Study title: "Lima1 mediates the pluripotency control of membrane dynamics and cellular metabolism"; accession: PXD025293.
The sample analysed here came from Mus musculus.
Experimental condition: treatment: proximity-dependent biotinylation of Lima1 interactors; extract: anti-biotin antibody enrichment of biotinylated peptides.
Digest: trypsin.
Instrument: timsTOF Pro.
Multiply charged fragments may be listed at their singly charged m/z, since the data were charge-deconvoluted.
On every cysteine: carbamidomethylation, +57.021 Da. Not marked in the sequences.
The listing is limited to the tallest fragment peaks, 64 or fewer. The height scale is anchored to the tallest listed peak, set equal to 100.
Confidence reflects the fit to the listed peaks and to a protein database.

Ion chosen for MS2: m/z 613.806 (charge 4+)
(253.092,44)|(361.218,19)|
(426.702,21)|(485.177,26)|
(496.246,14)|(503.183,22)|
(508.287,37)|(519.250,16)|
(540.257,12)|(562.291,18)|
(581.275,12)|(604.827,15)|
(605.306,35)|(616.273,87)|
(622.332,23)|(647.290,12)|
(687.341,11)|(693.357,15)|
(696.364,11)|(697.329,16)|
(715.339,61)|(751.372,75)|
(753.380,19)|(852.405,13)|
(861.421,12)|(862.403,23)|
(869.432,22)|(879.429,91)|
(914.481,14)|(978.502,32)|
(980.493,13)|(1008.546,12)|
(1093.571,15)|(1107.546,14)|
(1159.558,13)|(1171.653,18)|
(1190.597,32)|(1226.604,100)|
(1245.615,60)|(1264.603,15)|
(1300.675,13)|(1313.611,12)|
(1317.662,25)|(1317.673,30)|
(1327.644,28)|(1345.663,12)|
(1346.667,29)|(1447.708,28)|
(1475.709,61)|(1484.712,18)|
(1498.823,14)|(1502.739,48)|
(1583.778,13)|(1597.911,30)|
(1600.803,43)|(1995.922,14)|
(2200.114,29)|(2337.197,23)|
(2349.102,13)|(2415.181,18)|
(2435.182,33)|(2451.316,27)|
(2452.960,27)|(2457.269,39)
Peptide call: DHSYLVHVGLSHEVQENFSVR
Estimated confidence: 0.99
Molecular formula: C108H162N32O34
Monoisotopic mass: 2451.1931 Da
Bond coverage: 13 of 20
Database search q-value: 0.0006
Source protein: Cytochrome b5 reductase 4 (Cyb5r4, Q3TDX8)
Location: 219-239
Taxon: Mus musculus
Residues whose order the peaks leave open: S3-Y4, V8-H12, S19-R21
Identified fragments:
(253.092,44) b2|(361.218,19) y3|
(426.702,21) b7 2+|(485.177,26) b4-H2O|
(496.246,14) unassigned|(503.183,22) b4|
(508.287,37) y4|(519.250,16) unassigned|
(540.257,12) unassigned|(562.291,18) unassigned|
(581.275,12) unassigned|(604.827,15) unassigned|
(605.306,35) y5-NH3|(616.273,87) b5|
(622.332,23) y5|(647.290,12) unassigned|
(687.341,11) a6|(693.357,15) unassigned|
(696.364,11) unassigned|(697.329,16) b6-H2O|
(715.339,61) b6|(751.372,75) y6|
(753.380,19) unassigned|(852.405,13) b7|
(861.421,12) y7-H2O|(862.403,23) y7-NH3|
(869.432,22) y15 2+|(879.429,91) y7|
(914.481,14) unassigned|(978.502,32) y8|
(980.493,13) unassigned|(1008.546,12) unassigned|
(1093.571,15) unassigned|(1107.546,14) y9|
(1159.558,13) unassigned|(1171.653,18) unassigned|
(1190.597,32) b11-H2O|(1226.604,100) y10-H2O|
(1245.615,60) unassigned|(1264.603,15) unassigned|
(1300.675,13) unassigned|(1313.611,12) y11-H2O|
(1317.662,25) unassigned|(1317.673,30) a12|
(1327.644,28) b12-H2O|(1345.663,12) b12|
(1346.667,29) unassigned|(1447.708,28) unassigned|
(1475.709,61) unassigned|(1484.712,18) y13-NH3|
(1498.823,14) unassigned|(1502.739,48) unassigned|
(1583.778,13) y14-NH3|(1597.911,30) unassigned|
(1600.803,43) y14|(1995.922,14) unassigned|
(2200.114,29) y19|(2337.197,23) y20|
(2349.102,13) unassigned|(2415.181,18) unassigned|
(2435.182,33) unassigned|(2451.316,27) unassigned|
(2452.960,27) unassigned|(2457.269,39) unassigned